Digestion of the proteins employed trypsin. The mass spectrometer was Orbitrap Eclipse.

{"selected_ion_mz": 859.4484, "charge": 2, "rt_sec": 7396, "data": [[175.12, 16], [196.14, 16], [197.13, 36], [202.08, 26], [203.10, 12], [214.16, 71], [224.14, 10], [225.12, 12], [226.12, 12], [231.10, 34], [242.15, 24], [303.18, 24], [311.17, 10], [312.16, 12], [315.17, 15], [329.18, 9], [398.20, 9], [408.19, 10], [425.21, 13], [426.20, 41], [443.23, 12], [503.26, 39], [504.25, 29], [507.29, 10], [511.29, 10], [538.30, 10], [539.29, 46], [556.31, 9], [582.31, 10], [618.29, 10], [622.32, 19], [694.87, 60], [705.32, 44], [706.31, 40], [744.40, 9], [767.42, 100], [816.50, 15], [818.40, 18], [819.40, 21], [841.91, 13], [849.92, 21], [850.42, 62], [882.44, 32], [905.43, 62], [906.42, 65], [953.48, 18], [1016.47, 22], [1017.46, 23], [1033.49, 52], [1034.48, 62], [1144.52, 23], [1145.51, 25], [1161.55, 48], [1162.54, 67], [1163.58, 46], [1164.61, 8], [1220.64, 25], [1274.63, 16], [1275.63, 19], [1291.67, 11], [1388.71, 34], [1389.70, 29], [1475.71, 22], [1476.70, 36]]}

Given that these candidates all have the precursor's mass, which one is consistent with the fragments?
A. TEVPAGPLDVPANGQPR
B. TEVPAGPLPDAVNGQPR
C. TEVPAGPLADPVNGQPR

The answer is C, TEVPAGPLADPVNGQPR. Count of matched b and y ions: 9 for A, 9 for B and 11 for C.

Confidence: 99%
Annotation:
ion	m/z
y1	175.12
a2	203.10
int(PAG)	226.12
b2	231.10
int(PVN)	311.17
b3-H2O	312.16
int(DPVN)	426.20
int(PAGPLA)	507.29
y11++	582.31
y14++	694.87
y15++	744.40
y7	767.42
y8	882.44
y9	953.48
y12	1220.64
y13-NH3	1274.63
y13-NH3 iso1	1275.63
y13	1291.67
y14	1388.71